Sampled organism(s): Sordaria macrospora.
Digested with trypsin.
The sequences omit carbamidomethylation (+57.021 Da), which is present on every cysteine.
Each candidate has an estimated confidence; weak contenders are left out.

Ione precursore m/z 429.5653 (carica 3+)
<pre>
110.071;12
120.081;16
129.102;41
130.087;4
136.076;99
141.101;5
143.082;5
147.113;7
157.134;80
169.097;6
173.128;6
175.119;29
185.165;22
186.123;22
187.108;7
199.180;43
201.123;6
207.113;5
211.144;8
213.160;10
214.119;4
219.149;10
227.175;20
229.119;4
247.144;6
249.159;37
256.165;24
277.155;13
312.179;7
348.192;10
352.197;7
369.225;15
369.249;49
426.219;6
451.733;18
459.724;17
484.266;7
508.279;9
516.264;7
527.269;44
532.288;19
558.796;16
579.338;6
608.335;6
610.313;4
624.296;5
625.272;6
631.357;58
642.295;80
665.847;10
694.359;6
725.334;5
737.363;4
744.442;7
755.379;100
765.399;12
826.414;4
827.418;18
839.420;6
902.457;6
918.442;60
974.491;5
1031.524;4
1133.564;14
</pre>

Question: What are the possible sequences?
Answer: LAALYLDTNHR
Reliability: 99%
Not ruled out: none found

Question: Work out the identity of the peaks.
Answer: H immonium = 110.071; Y immonium = 136.076; AA internal = 143.082; a2 = 157.134; y1 = 175.119; LD-CO internal = 201.123; LD internal = 229.119; LY-CO internal = 249.159; b3 = 256.165; LY internal = 277.155; y2 = 312.179; ALY internal = 348.192; b4 = 369.249; y3 = 426.219; y7(2+) = 459.724; y8(2+) = 516.264; y4 = 527.269; y5-NH3 = 625.272; y5 = 642.295; y6-H2O = 737.363; y6 = 755.379; y7 = 918.442; y8 = 1031.524

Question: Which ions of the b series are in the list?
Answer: b3 and b4.